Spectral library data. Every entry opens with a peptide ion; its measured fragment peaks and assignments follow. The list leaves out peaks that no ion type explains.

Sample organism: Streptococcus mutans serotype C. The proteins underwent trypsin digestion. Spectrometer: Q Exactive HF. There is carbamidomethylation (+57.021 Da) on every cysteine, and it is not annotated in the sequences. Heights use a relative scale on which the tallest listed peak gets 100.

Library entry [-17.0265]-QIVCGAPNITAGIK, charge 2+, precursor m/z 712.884
101.071	3	imm Q
129.102	19	y1-H2O
130.087	6	y1-NH3
133.043	22	imm C(cam)
143.119	3	internal GI-CO
147.113	12	y1
169.097	7	internal AP
171.113	5	internal GI
197.128	5	a2
207.114	11	b2-H2O
212.103	13	internal PN
213.160	5	internal IV
218.059	17	internal CG
226.119	7	internal GAP
260.107	3	internal VC
289.097	26	internal CGA
296.198	8	a3
317.126	10	internal VCG
317.219	7	y3
324.191	26	b3
325.188	12	internal PNI
388.255	10	y4
407.244	6	y8(2+)
489.302	19	y5
497.271	5	internal PNITA
541.246	7	b5
554.294	9	internal PNITAG
602.384	6	y6
716.435	3	y7
796.445	3	y8-NH3
813.483	100	y8
884.521	11	y9
941.543	38	y10
1101.578	13	y11
P(correct): 99%

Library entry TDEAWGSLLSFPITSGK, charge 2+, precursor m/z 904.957
129.102	12	y1-H2O
147.112	4	y1
159.091	26	imm W
189.088	5	a2
199.071	4	b2-H2O
201.087	7	internal EA
201.124	4	internal SL
204.134	4	y2
217.082	44	b2
245.077	6	internal DE
291.167	15	y3
294.181	4	internal PIT-H2O
312.191	4	internal PIT
316.114	16	internal DEA
346.124	36	b3
392.212	34	y4
399.151	5	b4-H2O
417.161	23	b4
584.340	4	y6-H2O
602.349	100	y6
660.261	4	b6
749.419	25	y7
836.454	42	y8
949.531	34	y9
1062.620	17	y10
1149.648	21	y11
1188.655	5	y12-H2O
1206.667	57	y12
1392.748	27	y13
P(correct): 99%

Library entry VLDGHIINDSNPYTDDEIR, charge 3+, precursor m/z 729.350
175.119	17	y1
185.165	24	a2
213.158	5	b2
233.128	31	internal PY-CO
261.124	8	internal PY
288.203	33	y2
310.114	16	internal DGH
417.244	16	y3
423.199	12	internal LDGH
494.272	8	a5
495.729	7	y8-H2O(2+)
504.730	7	y8(2+)
522.264	33	b5
532.274	29	y4
607.356	14	a6
635.352	31	b6
647.299	29	y5
748.333	90	y6
893.399	4	y7-H2O
911.407	54	y7
977.495	14	b9
990.447	5	y8-H2O
1008.461	100	y8
1046.527	15	b10-H2O
1064.543	11	b10
1160.564	5	b11-H2O
1161.546	8	b11-NH3
1178.584	26	b11
P(correct): 99%